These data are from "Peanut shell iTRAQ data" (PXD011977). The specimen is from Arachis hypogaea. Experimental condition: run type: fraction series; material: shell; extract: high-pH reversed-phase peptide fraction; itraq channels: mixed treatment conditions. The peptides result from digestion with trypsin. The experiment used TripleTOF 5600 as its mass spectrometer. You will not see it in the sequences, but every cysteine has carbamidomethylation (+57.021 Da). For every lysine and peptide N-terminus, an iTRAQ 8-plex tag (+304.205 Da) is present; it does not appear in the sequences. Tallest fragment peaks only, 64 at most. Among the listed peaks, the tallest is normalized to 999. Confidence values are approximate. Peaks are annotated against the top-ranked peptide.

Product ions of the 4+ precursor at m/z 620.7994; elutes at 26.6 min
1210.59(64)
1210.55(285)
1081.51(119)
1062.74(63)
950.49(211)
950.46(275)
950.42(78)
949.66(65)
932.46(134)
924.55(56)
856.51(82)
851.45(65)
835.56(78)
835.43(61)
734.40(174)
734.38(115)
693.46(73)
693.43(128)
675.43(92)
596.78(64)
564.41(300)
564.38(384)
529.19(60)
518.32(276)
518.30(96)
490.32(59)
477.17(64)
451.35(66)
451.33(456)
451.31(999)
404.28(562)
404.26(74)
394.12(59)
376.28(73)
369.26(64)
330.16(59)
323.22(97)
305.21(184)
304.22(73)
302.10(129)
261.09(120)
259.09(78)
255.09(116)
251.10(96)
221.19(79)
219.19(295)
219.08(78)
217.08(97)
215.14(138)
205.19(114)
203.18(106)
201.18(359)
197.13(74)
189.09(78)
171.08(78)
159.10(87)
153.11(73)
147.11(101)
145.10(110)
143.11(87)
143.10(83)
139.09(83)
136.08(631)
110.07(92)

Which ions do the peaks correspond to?
| m/z | ion |
|---|---|
| 451.31 | y1 |
| 136.08 | immonium Y |
| 404.28 | b1 |
| 564.41 | y2 |
| 1210.55 | b8 |
| 518.32 | b2 |
| 950.46 | b6 |
| 734.40 | b4 |
| 932.46 | b6-H2O |
| 302.10 | int. ADD |
| 693.43 | y3 |
| 261.09 | int. ME |
| 1081.51 | b7 |
| 217.08 | int. TD |
| 675.43 | y3-H2O |
| 856.51 | y4 |
| 477.17 | int. TDME |
| 490.32 | a2 |
| 394.12 | int. DDY |

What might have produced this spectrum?
VNTDTDMEIADDYEIK
Confidence: confident

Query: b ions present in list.
b1, b2, b4, b6, b7 and b8.

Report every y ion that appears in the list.
y1, y2, y3 and y4.

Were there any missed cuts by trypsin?
Missed sites: 0.